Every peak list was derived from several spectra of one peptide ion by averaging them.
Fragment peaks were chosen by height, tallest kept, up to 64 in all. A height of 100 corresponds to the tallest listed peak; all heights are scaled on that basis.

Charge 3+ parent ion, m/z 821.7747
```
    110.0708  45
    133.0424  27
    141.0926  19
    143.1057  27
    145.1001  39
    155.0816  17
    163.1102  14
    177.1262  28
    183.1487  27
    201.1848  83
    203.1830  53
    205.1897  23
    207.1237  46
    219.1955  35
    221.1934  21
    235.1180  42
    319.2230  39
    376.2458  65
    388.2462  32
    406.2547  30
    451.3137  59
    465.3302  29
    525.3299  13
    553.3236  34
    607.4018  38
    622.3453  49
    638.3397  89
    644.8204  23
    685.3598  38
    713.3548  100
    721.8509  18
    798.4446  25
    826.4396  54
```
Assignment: (itraq8)-TFC(cam)IPHGGGGPGM(ox)GPIGVK(itraq8) (confidence 90%)
PTMs: an iTRAQ 8-plex tag on the N-terminus, carbamidomethylation on C3, oxidation on M13 and an iTRAQ 8-plex tag on K19
Theoretical neutral mass: 2462.3024 Da
Intensity explained: 39%
Bonds covered: 8 of 18
Residues the ladder does not order: P5-G10, P11-G12, M13-I16, G17-V18
Peak assignments:
```
    110.0708  45 (imm. H)
    133.0424  27 (imm. C(cam))
    141.0926  19 (unknown)
    143.1057  27 (unknown)
    145.1001  39 (unknown)
    155.0816  17 (unknown)
    163.1102  14 (unknown)
    177.1262  28 (unknown)
    183.1487  27 (unknown)
    201.1848  83 (unknown)
    203.1830  53 (unknown)
    205.1897  23 (unknown)
    207.1237  46 (unknown)
    219.1955  35 (unknown)
    221.1934  21 (unknown)
    235.1180  42 (unknown)
    319.2230  39 (unknown)
    376.2458  65 (unknown)
    388.2462  32 (unknown)
    406.2547  30 (b1)
    451.3137  59 (y1)
    465.3302  29 (unknown)
    525.3299  13 (a2)
    553.3236  34 (b2)
    607.4018  38 (y3)
    622.3453  49 (unknown)
    638.3397  89 (unknown)
    644.8204  23 (b10^2)
    685.3598  38 (a3)
    713.3548  100 (b3)
    721.8509  18 (b12^2)
    798.4446  25 (a4)
    826.4396  54 (b4)
```

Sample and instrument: The sample material stems from Arabidopsis thaliana. Fragmentation | HCD.